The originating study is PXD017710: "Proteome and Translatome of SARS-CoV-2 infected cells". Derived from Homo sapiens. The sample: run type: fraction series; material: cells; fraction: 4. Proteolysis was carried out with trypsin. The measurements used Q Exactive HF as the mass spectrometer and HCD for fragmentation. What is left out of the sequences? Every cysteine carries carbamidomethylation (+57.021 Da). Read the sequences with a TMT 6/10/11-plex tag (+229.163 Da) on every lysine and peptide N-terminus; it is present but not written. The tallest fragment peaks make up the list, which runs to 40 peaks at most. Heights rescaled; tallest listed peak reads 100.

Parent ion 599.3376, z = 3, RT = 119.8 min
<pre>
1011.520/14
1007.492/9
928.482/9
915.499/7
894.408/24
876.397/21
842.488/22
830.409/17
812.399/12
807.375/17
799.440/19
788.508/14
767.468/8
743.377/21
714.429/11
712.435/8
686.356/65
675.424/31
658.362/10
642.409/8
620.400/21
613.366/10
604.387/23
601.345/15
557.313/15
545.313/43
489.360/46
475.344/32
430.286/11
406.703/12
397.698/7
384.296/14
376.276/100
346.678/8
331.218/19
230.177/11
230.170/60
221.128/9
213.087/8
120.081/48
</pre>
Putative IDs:
* TPEELETFMLK | 99%
Matched intensity: 50%
Bonds covered: 9 of 10
From protein: Proton-coupled zinc antiporter SLC30A9, mitochondrial (SLC30A9, Q6PML9)
Location: 523-533
Protein's organism: Homo sapiens
Order not shown by the fragments: P2-E3
Assigned peaks: immonium F = 120.081; intact tag = 230.170; b1 = 331.218; y1 = 376.276; y2 = 489.360; b3 = 557.313; y3 = 620.400; a4 = 658.362; b4 = 686.356; y4 = 767.468; b5 = 799.440; b6 = 928.482; b7-H2O = 1011.520
Probable co-eluting peptide: SLDM[+15.9949]DSIIAEVK, 3+, precursor 599.00. Ions: b2 = 430.286; y2 = 475.344; b3 = 545.313; y3 = 604.387; y4 = 675.424; y5 = 788.508; b5 = 807.375; b6 = 894.408; b7 = 1007.492